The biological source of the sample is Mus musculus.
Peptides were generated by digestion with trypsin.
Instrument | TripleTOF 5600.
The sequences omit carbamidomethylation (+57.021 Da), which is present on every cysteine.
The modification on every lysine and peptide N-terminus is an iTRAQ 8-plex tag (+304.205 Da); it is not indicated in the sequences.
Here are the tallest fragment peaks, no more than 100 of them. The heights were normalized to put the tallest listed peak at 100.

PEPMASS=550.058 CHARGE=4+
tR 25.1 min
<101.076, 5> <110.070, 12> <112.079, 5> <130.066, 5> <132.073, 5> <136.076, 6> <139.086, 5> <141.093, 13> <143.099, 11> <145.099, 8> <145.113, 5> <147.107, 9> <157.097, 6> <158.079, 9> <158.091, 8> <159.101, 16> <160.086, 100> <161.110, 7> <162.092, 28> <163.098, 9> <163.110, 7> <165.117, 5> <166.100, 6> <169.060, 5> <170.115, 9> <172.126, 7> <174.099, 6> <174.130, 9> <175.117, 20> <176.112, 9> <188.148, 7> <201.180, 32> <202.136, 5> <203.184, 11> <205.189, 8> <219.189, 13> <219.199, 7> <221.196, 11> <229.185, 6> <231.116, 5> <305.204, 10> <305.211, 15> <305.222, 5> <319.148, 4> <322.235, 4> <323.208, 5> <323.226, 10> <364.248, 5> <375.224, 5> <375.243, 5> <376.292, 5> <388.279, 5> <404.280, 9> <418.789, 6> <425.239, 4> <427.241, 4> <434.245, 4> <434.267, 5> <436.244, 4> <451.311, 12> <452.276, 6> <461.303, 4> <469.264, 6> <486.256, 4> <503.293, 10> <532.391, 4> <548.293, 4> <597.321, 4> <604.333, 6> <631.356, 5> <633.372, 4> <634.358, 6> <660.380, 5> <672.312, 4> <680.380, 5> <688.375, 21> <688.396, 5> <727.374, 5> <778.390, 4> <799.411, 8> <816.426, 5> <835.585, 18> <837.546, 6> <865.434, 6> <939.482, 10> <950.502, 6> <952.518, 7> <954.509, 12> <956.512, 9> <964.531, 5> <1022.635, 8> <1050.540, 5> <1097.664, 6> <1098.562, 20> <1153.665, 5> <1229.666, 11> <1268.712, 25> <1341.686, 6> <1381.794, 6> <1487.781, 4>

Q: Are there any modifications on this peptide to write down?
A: No.

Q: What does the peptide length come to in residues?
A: The peptide has 14 residues.

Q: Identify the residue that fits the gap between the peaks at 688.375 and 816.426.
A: Observed 128.051, residue mass 128.059, matched to glutamine (Q).

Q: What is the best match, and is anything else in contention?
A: VKGEMDLQGQQSLR
Probability: 99%

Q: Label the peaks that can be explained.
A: {"y1-NH3": 158.091, "y1": 175.117, "intact tag": 305.211, "a1": 376.292, "b1": 404.280, "b2++": 418.789, "y4": 503.293, "y5": 631.356, "y12-H2O++": 672.312, "y6": 688.375, "y7-NH3": 799.411, "y7": 816.426, "b4": 1022.635, "b5": 1153.665, "b6": 1268.712, "b7": 1381.794}

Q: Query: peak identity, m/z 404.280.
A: Ion: b1. m/z: 404.280. Corresponds to the first residue (V), charge 1+.

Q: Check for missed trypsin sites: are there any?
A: Missed after K2; count 1.